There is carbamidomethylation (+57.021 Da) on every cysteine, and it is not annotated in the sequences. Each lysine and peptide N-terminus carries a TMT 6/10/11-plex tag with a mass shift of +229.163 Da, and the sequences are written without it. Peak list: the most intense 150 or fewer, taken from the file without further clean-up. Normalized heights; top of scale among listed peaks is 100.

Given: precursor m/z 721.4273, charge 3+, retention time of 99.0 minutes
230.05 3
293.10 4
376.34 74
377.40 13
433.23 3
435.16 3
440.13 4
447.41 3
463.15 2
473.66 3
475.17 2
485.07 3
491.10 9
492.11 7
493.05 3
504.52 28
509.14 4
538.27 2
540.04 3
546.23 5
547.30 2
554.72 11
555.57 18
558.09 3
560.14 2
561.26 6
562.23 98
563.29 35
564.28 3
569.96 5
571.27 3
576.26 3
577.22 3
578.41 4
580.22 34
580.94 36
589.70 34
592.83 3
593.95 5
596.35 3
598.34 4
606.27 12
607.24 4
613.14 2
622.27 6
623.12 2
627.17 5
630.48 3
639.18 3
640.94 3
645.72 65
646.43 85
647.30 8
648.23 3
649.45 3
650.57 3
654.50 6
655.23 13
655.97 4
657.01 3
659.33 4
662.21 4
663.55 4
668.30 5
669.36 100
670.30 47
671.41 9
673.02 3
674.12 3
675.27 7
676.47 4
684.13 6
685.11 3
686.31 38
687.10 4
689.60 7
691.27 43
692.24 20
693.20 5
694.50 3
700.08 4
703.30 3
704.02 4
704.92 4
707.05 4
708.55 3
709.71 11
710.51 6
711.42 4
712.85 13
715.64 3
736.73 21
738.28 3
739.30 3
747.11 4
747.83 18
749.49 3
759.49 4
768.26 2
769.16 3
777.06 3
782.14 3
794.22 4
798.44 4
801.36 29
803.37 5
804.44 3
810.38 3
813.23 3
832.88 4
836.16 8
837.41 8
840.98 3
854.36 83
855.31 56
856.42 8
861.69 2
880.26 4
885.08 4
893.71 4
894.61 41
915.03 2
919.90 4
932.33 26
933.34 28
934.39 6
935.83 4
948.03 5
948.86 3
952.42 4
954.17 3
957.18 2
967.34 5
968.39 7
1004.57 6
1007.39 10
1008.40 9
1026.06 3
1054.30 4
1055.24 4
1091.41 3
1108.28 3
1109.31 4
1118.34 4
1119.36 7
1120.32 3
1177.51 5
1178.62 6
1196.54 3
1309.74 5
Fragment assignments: y1 376.34 | y1 M+1 377.40 | b7++ 504.52 | b8++ 554.72 | y2 562.23 | y2 M+1 563.29 | b10-H2O++ 645.72 | b10++ 655.23 | b4 669.36 | b4 M+1 670.30 | y3 691.27 | y3 M+1 692.24 | b11++ 736.73 | y10++ 747.83 | b12++ 801.36 | y4 854.36 | y4 M+1 855.31
Match: VNLIPQITSIYEWK (99%)
Chemical formula: C97[13C]8H166N20[15N]2O26
Error: +2.2 ppm
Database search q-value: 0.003
Source protein: Protein CutA (CUTA, O60888)
Position in protein: 97-110
Taxon: Homo sapiens
Termini: one end was not made by the enzyme
Order taken from the database: V1-I4, P5-I7, S9-I10

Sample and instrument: The specimen is from Homo sapiens. Sample conditions: material: cells (streptavidin-enriched proximity-labeled proteins); genotype: doxycycline-inducible AT1R-APEX overexpression; extract: biotin-streptavidin enrichment; method: TMT multiplexed labeling, Orbitrap. Proteolytic enzyme: trypsin. Fragmentation by CID. Fragments were measured at unit resolution, so match them within 0.5 m/z.